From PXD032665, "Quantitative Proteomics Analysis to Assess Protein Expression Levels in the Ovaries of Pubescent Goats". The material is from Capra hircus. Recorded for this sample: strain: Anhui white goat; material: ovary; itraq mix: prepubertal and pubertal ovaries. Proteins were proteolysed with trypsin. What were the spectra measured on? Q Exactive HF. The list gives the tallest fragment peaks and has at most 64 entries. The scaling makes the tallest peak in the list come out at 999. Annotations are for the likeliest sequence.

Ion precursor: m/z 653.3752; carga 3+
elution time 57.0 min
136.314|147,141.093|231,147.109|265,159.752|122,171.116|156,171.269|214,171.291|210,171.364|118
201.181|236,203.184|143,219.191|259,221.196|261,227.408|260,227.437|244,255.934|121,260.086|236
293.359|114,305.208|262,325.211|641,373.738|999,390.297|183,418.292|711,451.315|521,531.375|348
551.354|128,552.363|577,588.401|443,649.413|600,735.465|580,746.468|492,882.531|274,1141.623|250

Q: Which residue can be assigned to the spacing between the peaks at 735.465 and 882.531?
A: Gap of 147.066 observed, consistent with residue mass 147.068 for phenylalanine (F).

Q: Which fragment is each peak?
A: y1 +K[iTRAQ8plex] at 451.315; y2 +T at 552.363; y3 +P at 649.413; y3(2+) at 325.211; y4 +P at 746.468; y4(2+) at 373.738; b1 +[iTRAQ8plex]-I at 418.292; b2 +L at 531.375; b3 +G at 588.401; b4 +F at 735.465; b5 +F at 882.531; b8 +SDG at 1141.623; a1 at 390.297; internal-SDG at 260.086; tag ion at 305.208

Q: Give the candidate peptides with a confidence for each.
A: [iTRAQ8plex]-ILGFFSDGAPPTK[iTRAQ8plex]
Confidence: 99%